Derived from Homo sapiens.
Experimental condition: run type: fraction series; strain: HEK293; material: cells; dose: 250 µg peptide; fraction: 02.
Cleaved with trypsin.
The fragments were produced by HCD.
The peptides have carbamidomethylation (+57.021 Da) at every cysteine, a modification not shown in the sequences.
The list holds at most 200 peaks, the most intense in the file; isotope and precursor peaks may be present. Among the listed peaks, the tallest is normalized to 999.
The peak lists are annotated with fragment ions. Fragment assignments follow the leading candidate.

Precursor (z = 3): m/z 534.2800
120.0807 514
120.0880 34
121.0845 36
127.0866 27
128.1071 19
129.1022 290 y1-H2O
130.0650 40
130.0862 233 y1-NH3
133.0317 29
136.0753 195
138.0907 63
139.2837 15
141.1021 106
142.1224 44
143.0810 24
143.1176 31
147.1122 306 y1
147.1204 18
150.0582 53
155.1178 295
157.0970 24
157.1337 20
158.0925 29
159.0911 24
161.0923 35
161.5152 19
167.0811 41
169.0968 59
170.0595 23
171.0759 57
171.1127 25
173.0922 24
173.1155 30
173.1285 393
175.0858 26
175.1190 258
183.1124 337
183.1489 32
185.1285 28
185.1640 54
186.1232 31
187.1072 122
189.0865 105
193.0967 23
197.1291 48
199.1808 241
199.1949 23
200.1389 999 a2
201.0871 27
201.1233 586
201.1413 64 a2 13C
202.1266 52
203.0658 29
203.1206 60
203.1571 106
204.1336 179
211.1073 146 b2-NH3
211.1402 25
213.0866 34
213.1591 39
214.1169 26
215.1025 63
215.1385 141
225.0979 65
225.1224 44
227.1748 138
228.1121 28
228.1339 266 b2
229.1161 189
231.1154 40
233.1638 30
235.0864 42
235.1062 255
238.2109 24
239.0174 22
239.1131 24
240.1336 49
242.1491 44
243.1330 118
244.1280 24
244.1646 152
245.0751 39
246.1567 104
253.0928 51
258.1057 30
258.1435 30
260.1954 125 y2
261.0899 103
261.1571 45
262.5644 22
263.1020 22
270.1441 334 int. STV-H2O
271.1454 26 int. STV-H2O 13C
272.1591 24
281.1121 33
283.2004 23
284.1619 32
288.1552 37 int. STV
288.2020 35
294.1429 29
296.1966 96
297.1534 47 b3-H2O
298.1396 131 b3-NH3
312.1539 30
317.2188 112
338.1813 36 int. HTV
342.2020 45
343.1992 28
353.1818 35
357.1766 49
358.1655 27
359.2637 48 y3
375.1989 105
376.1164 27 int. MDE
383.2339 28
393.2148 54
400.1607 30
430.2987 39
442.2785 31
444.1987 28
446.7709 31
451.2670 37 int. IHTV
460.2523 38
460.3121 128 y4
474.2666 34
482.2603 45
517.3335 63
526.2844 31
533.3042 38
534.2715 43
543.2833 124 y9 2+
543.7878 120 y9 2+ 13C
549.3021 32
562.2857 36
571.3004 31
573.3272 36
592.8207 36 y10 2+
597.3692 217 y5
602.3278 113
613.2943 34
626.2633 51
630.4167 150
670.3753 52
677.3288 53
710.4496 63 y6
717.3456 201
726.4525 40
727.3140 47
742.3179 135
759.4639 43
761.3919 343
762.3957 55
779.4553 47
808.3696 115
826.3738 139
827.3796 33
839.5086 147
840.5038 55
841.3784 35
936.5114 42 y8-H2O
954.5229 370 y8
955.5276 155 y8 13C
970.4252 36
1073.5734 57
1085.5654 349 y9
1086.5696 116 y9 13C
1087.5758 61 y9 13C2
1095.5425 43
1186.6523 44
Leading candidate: NLSTVMDEIHTVLK isolated at M+1 (80%); or N(deam)LSTVMDEIHTVLK (10%)
The 1 Da shift has two readings: isotope or deamidation.
Protein match: Cell division cycle and apoptosis regulator protein 1 (CCAR1, Q8IX12)
Residues: 1117-1130
Precursor neutral mass: 1599.818 Da (M+1 peak)